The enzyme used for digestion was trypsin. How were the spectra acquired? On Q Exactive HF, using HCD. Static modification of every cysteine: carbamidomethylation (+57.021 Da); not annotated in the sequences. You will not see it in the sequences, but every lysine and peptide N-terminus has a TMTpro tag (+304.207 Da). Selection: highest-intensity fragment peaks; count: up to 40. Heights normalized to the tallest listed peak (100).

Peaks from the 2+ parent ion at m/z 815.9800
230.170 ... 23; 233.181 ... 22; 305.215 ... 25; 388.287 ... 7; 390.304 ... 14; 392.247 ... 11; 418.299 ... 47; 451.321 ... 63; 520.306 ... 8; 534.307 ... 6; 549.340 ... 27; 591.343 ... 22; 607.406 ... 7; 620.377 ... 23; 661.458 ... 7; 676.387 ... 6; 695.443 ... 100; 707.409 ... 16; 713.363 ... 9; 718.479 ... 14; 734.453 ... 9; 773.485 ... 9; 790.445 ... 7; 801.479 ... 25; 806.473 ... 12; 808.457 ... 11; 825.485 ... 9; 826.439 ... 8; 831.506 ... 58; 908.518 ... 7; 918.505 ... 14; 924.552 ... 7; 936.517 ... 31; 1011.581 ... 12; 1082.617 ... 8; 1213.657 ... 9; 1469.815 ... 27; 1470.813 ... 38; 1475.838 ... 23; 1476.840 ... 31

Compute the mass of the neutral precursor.
A neutral mass of 1629.945 Da follows from (m/z − 1.00728) × 2.

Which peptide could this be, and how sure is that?
LMASTQPFK
Confidence in the match: 0.99
Close rivals: none in contention

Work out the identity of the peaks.
tag ion = 305.215, a(1)+ = 390.304, b(1)+ = 418.299, y(1)+ = 451.321, b(2)+ = 549.340, b(3)+ = 620.377, y(3)+ = 695.443, b(4)+ = 707.409, b(5)-H2O+ = 790.445, y(4)-NH3+ = 806.473, b(5)+ = 808.457, a(6)+ = 908.518, b(6)-H2O+ = 918.505, y(5)+ = 924.552, b(6)+ = 936.517, y(6)+ = 1011.581, y(7)+ = 1082.617, y(8)+ = 1213.657

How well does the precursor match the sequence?
The calculated m/z comes out at 815.9777, for an error of +2.8 ppm.

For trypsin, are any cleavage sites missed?
None.

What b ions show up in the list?
b1, b2, b3, b4, b5 and b6.

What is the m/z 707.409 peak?
The ion b(4)+ accounts for m/z 707.409: the first 4 residues (LMAS), charge 1+.